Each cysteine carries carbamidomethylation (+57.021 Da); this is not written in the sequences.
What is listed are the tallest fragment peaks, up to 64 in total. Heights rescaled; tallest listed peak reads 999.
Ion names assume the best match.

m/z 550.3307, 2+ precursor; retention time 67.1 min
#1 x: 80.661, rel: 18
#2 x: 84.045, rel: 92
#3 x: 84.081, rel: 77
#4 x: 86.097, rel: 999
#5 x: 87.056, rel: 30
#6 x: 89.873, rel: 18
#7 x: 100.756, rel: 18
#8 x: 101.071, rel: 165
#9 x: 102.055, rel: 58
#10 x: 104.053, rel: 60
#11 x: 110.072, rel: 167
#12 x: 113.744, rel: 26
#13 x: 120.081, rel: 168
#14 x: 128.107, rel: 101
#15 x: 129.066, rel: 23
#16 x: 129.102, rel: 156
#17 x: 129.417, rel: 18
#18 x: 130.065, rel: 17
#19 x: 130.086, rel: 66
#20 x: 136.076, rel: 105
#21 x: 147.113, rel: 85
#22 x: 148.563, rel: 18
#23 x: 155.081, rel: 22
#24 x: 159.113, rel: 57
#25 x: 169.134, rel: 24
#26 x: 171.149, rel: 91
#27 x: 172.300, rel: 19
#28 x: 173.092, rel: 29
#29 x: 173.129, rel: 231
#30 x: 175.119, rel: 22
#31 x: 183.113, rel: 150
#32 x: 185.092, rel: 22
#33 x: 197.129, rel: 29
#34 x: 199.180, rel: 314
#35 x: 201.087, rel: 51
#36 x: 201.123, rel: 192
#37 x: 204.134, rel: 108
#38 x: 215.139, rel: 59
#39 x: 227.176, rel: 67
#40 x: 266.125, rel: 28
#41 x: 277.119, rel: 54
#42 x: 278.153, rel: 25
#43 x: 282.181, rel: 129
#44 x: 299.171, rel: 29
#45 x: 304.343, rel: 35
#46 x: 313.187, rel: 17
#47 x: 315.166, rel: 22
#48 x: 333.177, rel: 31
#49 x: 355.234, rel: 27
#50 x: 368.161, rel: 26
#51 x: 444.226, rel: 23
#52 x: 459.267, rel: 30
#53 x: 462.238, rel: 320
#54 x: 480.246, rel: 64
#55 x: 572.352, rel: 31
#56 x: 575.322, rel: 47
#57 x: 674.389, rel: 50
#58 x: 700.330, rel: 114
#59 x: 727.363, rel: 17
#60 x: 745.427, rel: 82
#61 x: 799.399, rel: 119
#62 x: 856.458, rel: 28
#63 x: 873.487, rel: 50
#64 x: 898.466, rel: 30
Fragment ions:
* 147.113 = y1+
* 278.153 = y2+
* 462.238 = y4+
* 575.322 = y5+
* 674.389 = y6+
* 745.427 = y7+
* 873.487 = y8+
* 227.176 = b2+
* 355.234 = b3+
* 129.102 = y1-H2O+
* 130.086 = y1-NH3+
* 444.226 = y4-H2O+
* 856.458 = y8-NH3+
* 199.180 = a2+
* 185.092 = int PS
* 299.171 = int QAV
* 313.187 = int IQA
* 84.045 = Imm-Q-NH3
* 84.081 = Imm-K-NH3
* 86.097 = Imm-L/I
* 101.071 = Imm-Q
* 104.053 = Imm-M
Putative IDs: {"LIQAVLPSMK": "99%"}
PTMs: none
Monoisotopic mass: 1098.6471 Da
Precursor mass error: -0.2 ppm
Share of listed intensity explained: 52%
Measured neutral mass: 1098.647 Da
Order not shown by the fragments: P7-S8

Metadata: The sample was digested using trypsin. Data were collected on Q Exactive.